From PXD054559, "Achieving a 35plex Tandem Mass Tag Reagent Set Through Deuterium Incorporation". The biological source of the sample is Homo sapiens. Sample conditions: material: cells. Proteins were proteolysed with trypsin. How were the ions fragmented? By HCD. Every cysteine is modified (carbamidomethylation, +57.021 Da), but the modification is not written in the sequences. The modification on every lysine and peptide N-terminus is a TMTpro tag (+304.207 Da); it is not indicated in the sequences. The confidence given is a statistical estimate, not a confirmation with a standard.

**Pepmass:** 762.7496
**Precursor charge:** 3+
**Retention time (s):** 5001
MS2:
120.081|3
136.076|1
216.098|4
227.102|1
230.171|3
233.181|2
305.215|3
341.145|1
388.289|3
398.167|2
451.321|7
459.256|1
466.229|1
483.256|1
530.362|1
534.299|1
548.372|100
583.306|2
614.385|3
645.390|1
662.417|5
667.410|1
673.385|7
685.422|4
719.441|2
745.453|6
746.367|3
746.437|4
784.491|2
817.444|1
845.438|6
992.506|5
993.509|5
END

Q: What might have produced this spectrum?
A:
1. YDYVFPENGLVAYK (99%)

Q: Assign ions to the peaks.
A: 451.321 (y1) | 614.385 (y2) | 685.422 (y3) | 784.491 (y4) | 583.306 (b2) | 746.367 (b3) | 845.438 (b4) | 992.506 (b5) | 667.410 (y3-18) | 817.444 (a4) | 120.081 (immonium F) | 136.076 (immonium Y) | 305.215 (cleaved tag) | 993.509 (b5 isotope)

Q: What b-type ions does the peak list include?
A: b2, b3, b4 and b5.